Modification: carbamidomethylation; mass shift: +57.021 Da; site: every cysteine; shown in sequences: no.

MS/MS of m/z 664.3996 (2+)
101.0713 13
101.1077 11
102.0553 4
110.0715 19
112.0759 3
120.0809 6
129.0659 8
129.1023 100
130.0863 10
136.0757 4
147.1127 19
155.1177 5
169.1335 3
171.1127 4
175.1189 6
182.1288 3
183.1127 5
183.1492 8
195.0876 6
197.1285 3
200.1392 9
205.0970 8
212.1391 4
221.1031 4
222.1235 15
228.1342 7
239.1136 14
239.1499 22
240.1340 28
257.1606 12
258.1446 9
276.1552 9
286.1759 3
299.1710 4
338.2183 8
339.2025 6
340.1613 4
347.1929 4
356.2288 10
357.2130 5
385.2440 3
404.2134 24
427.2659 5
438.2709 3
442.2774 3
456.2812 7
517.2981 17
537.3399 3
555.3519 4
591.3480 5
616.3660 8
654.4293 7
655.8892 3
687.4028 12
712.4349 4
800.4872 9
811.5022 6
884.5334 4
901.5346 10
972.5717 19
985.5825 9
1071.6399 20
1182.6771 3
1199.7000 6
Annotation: y1 at 147.1127, y2 at 276.1552, y3 at 347.1929, y4 at 404.2134, y5 at 517.2981, y6 at 616.3660, y7 at 687.4028, y8 at 800.4872, y9 at 901.5346, y10 at 972.5717, y11 at 1071.6399, y12 at 1199.7000, b2 at 257.1606, b3 at 356.2288, b4 at 427.2659, b7 at 712.4349, b8 at 811.5022, b12++ at 591.3480, y1-H2O at 129.1023, y1-NH3 at 130.0863, y2-H2O at 258.1446, y12-NH3 at 1182.6771, b2-H2O at 239.1499, b2-NH3 at 240.1340, b3-H2O at 338.2183, b3-NH3 at 339.2025, a1 at 101.1077, precursor-NH3++ at 655.8892, int. GA at 129.0659, int. VA at 171.1127, int. QV-CO at 200.1392, int. QV at 228.1342, int. ATL at 286.1759, int. QVA at 299.1710, int. ATLA at 357.2130, int. VATL at 385.2440, imm(Q) at 101.0713, imm(E) at 102.0553
Top hit: KQVATLAVIGAEK (confidence 0.99)
Calculated mass: 1326.7871 Da | Intensity explained: 74% | Cleavages seen: 12 of 12 | Protein: ATP synthase subunit b (atpF, B6EHU1) | Organism: Aliivibrio salmonicida | Order taken from the database: none

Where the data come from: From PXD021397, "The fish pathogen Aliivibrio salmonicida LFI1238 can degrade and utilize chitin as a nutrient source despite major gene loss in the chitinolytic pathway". Species: Aliivibrio salmonicida LFI1238. Sample conditions: strain: LFI1238; medium: minimal medium with 1% beta-chitin as sole carbon source; time: mid-exponential phase. Digestion protease: trypsin. Recorded with HCD fragmentation (instrument: Q Exactive).